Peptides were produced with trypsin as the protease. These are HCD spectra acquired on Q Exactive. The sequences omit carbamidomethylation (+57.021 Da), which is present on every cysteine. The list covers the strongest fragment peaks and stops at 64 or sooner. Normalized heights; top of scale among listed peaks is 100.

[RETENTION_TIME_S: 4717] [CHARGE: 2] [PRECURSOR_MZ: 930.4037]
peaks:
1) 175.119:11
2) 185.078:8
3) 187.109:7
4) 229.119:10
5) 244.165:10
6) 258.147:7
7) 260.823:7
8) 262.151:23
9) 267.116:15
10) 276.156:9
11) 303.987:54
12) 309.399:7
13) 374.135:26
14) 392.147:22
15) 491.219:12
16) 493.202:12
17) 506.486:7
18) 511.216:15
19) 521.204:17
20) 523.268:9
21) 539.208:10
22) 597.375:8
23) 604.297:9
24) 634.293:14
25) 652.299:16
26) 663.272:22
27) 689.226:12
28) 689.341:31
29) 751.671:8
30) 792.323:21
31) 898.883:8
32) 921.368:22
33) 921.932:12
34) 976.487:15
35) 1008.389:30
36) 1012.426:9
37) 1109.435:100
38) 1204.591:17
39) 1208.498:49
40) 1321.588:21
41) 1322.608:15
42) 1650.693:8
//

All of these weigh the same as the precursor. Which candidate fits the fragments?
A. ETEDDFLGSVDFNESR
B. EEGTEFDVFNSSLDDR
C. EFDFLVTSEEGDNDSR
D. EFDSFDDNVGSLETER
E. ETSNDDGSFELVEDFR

Pick C, EFDFLVTSEEGDNDSR.

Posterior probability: 99%
Assignments:
- 175.119: y1
- 262.151: y2
- 374.135: b3-H2O
- 392.147: b3
- 491.219: y4
- 511.216: a4
- 521.204: b4-H2O
- 539.208: b4
- 634.293: b5-H2O
- 652.299: b5
- 663.272: y6
- 792.323: y7
- 921.368: y8
- 1008.389: y9
- 1109.435: y10
- 1208.498: y11
- 1321.588: y12